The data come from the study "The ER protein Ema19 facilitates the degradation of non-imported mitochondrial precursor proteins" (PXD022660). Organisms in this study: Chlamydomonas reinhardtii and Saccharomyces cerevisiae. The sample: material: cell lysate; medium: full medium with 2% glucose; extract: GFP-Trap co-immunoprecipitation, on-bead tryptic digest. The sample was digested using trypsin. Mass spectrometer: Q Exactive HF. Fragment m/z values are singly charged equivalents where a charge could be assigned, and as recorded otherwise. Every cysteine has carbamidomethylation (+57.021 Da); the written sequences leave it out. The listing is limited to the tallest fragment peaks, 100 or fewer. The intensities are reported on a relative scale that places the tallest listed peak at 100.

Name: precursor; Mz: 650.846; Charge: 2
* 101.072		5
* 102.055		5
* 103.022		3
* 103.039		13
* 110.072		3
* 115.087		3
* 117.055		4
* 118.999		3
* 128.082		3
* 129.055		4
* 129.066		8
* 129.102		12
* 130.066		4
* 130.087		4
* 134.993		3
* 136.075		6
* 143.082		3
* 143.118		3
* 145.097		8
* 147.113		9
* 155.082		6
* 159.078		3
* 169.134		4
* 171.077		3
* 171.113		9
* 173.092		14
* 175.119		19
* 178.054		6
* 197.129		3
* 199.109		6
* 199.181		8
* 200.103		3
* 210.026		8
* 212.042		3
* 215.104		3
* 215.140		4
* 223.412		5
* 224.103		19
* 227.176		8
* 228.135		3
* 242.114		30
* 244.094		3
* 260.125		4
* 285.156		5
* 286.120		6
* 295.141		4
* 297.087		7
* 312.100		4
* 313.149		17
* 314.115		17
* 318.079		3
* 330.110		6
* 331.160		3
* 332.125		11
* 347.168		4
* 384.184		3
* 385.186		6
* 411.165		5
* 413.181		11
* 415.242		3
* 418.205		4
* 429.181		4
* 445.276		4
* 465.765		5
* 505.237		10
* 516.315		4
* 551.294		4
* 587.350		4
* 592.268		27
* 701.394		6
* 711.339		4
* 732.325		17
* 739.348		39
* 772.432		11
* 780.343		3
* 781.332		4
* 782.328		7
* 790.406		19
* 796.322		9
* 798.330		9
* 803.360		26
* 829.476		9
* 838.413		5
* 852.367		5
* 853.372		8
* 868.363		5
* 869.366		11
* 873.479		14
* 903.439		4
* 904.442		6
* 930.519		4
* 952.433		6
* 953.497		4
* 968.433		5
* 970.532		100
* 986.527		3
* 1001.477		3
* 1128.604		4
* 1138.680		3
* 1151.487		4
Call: ATSAPTANAANALK
Conf.: confident
Modified residues: none
Molecular formula: C54H93N17O20
Matched intensity: 32%
Backbone bonds with an ion: 10 of 13
Protein's organism: Saccharomyces cerevisiae
Cleavage: one end was not made by the enzyme
Residues whose order the peaks leave open: A1-T2, N11-L13
Fragment ions:
y1-H2O 129.102
y1-NH3 130.087
a2 145.097
y1 147.113
b2-H2O 155.082
b2 173.092
b3-H2O 242.114
b3 260.125
b4-H2O 313.149
b4 331.160
y4 445.276
y5 516.315
y6 587.350
y7 701.394
y8 772.432
b10-H2O 838.413
y9 873.479
y10-NH3 953.497
y10 970.532
y12 1128.604